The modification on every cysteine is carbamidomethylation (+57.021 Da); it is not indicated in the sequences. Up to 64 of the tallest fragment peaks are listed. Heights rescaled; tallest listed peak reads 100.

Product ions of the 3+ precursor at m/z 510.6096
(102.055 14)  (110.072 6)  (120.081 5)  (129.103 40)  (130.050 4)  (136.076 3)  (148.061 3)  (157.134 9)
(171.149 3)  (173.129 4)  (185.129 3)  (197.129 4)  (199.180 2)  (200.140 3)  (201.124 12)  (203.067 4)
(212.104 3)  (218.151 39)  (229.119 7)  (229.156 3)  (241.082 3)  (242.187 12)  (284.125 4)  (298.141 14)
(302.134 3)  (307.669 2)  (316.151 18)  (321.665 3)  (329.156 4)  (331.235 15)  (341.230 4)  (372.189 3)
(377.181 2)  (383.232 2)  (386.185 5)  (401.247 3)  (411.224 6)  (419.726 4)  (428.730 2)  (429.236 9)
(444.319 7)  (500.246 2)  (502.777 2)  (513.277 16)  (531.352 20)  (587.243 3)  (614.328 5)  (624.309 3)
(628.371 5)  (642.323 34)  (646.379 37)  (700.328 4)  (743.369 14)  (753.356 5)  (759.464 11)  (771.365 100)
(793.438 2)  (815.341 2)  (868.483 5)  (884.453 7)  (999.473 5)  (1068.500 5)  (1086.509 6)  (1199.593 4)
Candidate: AIRGDEELDSLIKA (99%)
PTMs: none
Formula: C65H112N18O24
Theoretical neutral mass: 1528.8097 Da
Share of listed intensity explained: 78%
Bonds covered: 10 of 13
Neutral mass: 1528.807 Da
Specificity: one end was not made by the enzyme
Stretches of unproven order: A1-I2, G4-D5, K13-A14
Explained peaks:
immonium E	102.055
a2	157.134
b2	185.129
y2-H2O	200.140
y2-NH3	201.124
int DS	203.067
y2	218.151
int LD	229.119
int IK	242.187
int LDS-H2O	298.141
int LDS	316.151
b6(2+)	321.665
int RGD	329.156
y3	331.235
b3	341.230
b7-H2O(2+)	377.181
b7(2+)	386.185
int LDSL	429.236
y4	444.319
b9(2+)	500.246
b5	513.277
y5	531.352
a6	614.328
b6-H2O	624.309
y6-H2O	628.371
b6	642.323
y6	646.379
a7	743.369
b7-H2O	753.356
y7	759.464
b7	771.365
b8	884.453
b9	999.473
b10-H2O	1068.500
b10	1086.509
b11	1199.593

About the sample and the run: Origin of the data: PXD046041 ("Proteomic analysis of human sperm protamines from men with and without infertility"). This one is from Homo sapiens. Hypotonic sperm lysis, reduction/alkylation, HCl acid extraction and TCA precipitation of protamines; SDS-PAGE protamine 1/2 bands digested with trypsin, chymotrypsin or elastase; nanoLC C18 30 min gradient, Orbitrap Fusion Lumos data-dependent MS/MS. The proteins were cleaved with chymotrypsin. MS instrument: Orbitrap Fusion Lumos.